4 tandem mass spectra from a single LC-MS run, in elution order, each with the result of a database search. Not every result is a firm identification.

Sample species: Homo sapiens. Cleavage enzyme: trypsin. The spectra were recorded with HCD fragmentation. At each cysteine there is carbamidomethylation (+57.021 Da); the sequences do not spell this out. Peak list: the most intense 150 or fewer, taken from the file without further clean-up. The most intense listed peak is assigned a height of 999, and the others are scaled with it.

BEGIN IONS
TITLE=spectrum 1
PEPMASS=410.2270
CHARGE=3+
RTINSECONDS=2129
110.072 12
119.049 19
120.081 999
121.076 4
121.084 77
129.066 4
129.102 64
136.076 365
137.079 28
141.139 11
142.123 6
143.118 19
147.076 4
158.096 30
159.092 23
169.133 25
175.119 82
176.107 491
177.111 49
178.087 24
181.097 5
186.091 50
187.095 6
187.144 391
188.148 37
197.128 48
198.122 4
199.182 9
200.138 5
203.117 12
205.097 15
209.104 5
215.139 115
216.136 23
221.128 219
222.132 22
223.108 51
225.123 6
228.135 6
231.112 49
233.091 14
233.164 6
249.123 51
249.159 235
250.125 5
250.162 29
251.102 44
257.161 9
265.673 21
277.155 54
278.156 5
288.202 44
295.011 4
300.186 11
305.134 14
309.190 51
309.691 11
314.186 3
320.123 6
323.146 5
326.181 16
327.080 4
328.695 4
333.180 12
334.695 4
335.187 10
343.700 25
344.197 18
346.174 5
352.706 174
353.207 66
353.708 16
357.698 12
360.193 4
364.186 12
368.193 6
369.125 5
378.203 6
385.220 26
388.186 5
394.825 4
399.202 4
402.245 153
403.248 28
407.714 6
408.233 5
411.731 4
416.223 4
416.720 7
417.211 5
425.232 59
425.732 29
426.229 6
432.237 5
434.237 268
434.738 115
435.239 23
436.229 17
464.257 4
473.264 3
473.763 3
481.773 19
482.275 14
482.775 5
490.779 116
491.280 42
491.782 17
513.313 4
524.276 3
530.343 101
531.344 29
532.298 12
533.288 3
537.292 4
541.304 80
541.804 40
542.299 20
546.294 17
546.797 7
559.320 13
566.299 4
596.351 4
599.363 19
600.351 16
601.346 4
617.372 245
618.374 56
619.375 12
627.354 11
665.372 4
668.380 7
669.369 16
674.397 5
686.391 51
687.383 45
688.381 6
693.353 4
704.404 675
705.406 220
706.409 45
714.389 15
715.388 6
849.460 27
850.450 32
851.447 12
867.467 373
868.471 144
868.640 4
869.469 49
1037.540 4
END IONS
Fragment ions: 175.119 = y1 +R | 288.202 = y2 +L | 402.245 = y3 +N | 530.343 = y4 +K | 265.673 = y4^2 | 617.372 = y5 +S | 309.190 = y5^2 | 704.404 = y6 +S | 352.706 = y6^2 | 867.467 = y7 +Y | 434.237 = y7^2 | 490.779 = y8^2 +L | 541.304 = y9^2 +T | 249.123 = b2 +FT | 385.220 = y3-NH3 | 513.313 = y4-NH3 | 257.161 = y4-NH3^2 | 599.363 = y5-H2O | 600.351 = y5-NH3 | 300.186 = y5-H2O^2 | 686.391 = y6-H2O | 687.383 = y6-NH3 | 343.700 = y6-H2O^2 | 849.460 = y7-H2O | 425.232 = y7-H2O^2 | 481.773 = y8-H2O^2 | 532.298 = y9-H2O^2 | 231.112 = b2-H2O | 344.197 = b3-H2O | 221.128 = a2 | 187.144 = internal TL-CO | 197.128 = internal TL-H2O | 198.122 = internal SK-H2O | 200.138 = internal NL-CO | 215.139 = internal TL | 216.136 = internal SK | 223.108 = internal YS-CO | 228.135 = internal NL | 233.091 = internal YS-H2O | 249.159 = internal LY-CO | 251.102 = internal YS | 277.155 = internal LY | 346.174 = internal LYS-H2O | 360.193 = internal TLY-H2O | 364.186 = internal LYS | 378.203 = internal TLY | 417.211 = internal SSKN | 120.081 = F immonium | 136.076 = Y immonium | 121.084 = F immonium M+1 | 137.079 = Y immonium M+1 | 188.148 = internal TL-CO M+1 | 222.132 = a2 M+1 | 250.125 = b2 M+1 | 250.162 = internal LY-CO M+1 | 278.156 = internal LY M+1 | 309.691 = y5^2 M+1 | 353.207 = y6^2 M+1 | 353.708 = y6^2 M+2 | 403.248 = y3 M+1 | 425.732 = y7-H2O^2 M+1 | 434.738 = y7^2 M+1 | 435.239 = y7^2 M+2 | 482.275 = y8-H2O^2 M+1 | 482.775 = y8-H2O^2 M+2 | 491.280 = y8^2 M+1 | 491.782 = y8^2 M+2 | 531.344 = y4 M+1 | 541.804 = y9^2 M+1 | 618.374 = y5 M+1 | 619.375 = y5 M+2 | 688.381 = y6-NH3 M+1 | 705.406 = y6 M+1 | 706.409 = y6 M+2 | 868.471 = y7 M+1 | 869.469 = y7 M+2
Best match: FTLYSSKNLR
P(correct): 99%
Precursor mass error: -1.6 ppm
Backbone bonds with an ion: 9 of 9
Source protein: Cyclin-dependent kinase 14 (CDK14, O94921)
Precursor neutral mass: 1227.659 Da
Residues the ladder does not order: none

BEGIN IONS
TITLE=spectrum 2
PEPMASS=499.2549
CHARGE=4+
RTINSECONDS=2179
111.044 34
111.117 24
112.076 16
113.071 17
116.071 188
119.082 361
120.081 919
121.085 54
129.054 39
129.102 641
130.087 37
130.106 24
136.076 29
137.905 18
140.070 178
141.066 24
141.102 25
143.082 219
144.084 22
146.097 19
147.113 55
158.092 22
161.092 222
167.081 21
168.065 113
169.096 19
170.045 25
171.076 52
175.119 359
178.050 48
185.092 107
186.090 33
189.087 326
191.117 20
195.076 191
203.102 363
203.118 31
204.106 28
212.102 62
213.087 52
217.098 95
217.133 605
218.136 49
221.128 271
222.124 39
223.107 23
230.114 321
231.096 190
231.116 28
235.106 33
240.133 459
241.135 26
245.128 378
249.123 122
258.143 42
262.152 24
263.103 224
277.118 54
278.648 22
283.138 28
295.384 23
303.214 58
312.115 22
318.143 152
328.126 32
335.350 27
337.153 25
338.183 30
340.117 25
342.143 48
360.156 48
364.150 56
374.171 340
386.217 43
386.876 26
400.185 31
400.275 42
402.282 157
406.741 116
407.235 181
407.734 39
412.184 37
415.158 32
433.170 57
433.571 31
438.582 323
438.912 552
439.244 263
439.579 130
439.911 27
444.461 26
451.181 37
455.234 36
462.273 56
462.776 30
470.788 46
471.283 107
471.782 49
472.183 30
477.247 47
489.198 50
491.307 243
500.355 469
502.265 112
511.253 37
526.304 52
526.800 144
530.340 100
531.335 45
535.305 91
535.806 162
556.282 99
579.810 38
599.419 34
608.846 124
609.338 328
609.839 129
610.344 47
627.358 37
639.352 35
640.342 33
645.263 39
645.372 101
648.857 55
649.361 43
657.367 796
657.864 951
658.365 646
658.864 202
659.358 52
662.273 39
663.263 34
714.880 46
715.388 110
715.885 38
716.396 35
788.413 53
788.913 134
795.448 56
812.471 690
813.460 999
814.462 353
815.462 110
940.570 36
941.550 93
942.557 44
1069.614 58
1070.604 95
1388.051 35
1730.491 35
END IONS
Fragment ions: 175.119 = y1 +R | 303.214 = y2 +K | 402.282 = y3 +V | 530.340 = y4 +Q | 645.372 = y5 +N[+0.9840] | 813.460 = y7 +PA | 407.235 = y7^2 | 941.550 = y8 +K | 471.283 = y8^2 | 1070.604 = y9 +E | 535.806 = y9^2 | 609.338 = y10^2 +F | 657.864 = y11^2 +P | 438.912 = y11^3 | 715.388 = y12^2 +D | 477.247 = y12^3 | 788.913 = y13^2 +F | 230.114 = b2 +TQ | 158.092 = y1-NH3 | 526.800 = y9-H2O^2 | 648.857 = y11-H2O^2 | 212.102 = b2-H2O | 213.087 = b2-NH3 | 400.185 = b4-H2O | 662.273 = b6-H2O | 663.263 = b6-NH3 | 360.156 = internal FDP | 364.150 = internal TFD | 374.171 = internal PFE | 412.184 = internal PAN[+0.9840]Q | 451.181 = internal STFD | 489.198 = internal DPFE | 502.265 = internal PFEK | 511.253 = internal PAN[+0.9840]QV | 639.352 = internal PAN[+0.9840]QVK | 120.081 = F immonium | 121.085 = F immonium M+1 | 231.116 = b2 M+1 | 407.734 = y7^2 M+1 | 439.244 = y11^3 M+1 | 439.579 = y11^3 M+2 | 439.911 = y11^3 M+3 | 471.782 = y8^2 M+1 | 609.839 = y10^2 M+1 | 610.344 = y10^2 M+2 | 649.361 = y11-H2O^2 M+1 | 658.365 = y11^2 M+1 | 658.864 = y11^2 M+2 | 715.885 = y12^2 M+1 | 814.462 = y7 M+1 | 815.462 = y7 M+2 | 942.557 = y8 M+1
Best match: TQSTFDPFEKPAN[+0.9840]QVKR
P(correct): 75%
Close rivals: TQSTFDPFEKPANQ[+0.9840]VKR (confidence 25%)
The doubt is over which residue is modified.
Source protein: Cyclin-dependent kinase 14 (CDK14, O94921)
Precursor neutral mass: 1992.990 Da

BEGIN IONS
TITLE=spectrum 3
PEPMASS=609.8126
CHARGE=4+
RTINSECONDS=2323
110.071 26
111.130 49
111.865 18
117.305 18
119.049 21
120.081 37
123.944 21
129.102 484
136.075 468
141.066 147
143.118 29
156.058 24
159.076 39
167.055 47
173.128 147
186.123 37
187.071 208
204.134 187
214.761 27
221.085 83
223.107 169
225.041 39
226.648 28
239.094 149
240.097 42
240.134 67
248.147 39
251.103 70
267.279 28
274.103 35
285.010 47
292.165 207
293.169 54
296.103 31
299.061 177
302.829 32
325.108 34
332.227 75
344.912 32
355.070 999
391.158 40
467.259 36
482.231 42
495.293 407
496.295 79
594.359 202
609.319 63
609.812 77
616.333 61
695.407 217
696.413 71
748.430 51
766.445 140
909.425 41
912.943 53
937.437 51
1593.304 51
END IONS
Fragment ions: 204.134 = y2 +GK | 332.227 = y3 +K | 495.293 = y4 +Y | 248.147 = y4^2 | 594.359 = y5 +V | 695.407 = y6 +T | 766.445 = y7 +A | 187.071 = b2 +AD | 274.103 = b3 +S | 129.102 = y1-H2O | 186.123 = y2-H2O | 748.430 = y7-H2O | 912.943 = b17-H2O^2 | 159.076 = a2 | 609.812 = precursor^4 | 136.075 = Y immonium | 496.295 = y4 M+1 | 696.413 = y6 M+1
Best match: ADSYEKLEKLGEGSYATVYKGK
P(correct): 90%
Precursor mass error: -0.3 ppm
Backbone bonds with an ion: 8 of 21
Source protein: Cyclin-dependent kinase 14 (CDK14, O94921)
Precursor neutral mass: 2435.221 Da
Residues the ladder does not order: A1-D2, Y4-Y15, G21-K22

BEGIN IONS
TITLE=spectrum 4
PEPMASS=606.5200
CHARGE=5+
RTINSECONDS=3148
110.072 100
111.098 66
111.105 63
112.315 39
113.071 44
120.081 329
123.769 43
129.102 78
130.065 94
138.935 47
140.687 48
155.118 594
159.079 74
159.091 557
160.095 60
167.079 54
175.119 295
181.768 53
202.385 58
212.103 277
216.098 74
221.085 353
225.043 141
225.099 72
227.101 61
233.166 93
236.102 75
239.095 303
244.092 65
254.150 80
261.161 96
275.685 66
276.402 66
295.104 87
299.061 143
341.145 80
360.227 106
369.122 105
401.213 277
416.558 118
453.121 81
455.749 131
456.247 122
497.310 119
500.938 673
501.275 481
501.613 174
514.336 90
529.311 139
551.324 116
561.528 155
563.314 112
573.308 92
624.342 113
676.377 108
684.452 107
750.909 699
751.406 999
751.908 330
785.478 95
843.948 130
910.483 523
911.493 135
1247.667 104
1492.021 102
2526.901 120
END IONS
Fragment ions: 175.119 = y1 +R | 401.213 = y3 +PE | 529.311 = y4 +K | 676.377 = y5 +F | 910.483 = y7 +PH | 455.749 = y7^2 | 1247.667 = y10 +HSL | 624.342 = y10^2 | 416.558 = y10^3 | 750.909 = y13^2 +PGV | 500.938 = y13^3 | 843.948 = y14^2 +W | 497.310 = b4-H2O | 212.103 = internal PN | 216.098 = internal NE-CO | 225.099 = internal HS | 227.101 = internal PE | 233.166 = internal FL-CO | 244.092 = internal NE | 254.150 = internal PGV | 261.161 = internal FL | 341.145 = internal PNE | 360.227 = internal FLV | 110.072 = H immonium | 120.081 = F immonium | 159.091 = W immonium | 160.095 = W immonium M+1 | 456.247 = y7^2 M+1 | 501.275 = y13^3 M+1 | 501.613 = y13^3 M+2 | 751.406 = y13^2 M+1 | 751.908 = y13^2 M+2 | 911.493 = y7 M+1
Best match: [+42.0106]-IFLVLGTPNEDTWPGVHSLPHFKPER
P(correct): 90%
Precursor mass error: +1.0 ppm
Backbone bonds with an ion: 8 of 25
Source protein: Cyclin-dependent kinase 14 (CDK14, O94921)
Precursor neutral mass: 3027.564 Da
Residues the ladder does not order: I1-T12, P14-V16, H17-L19, P20-H21, P24-E25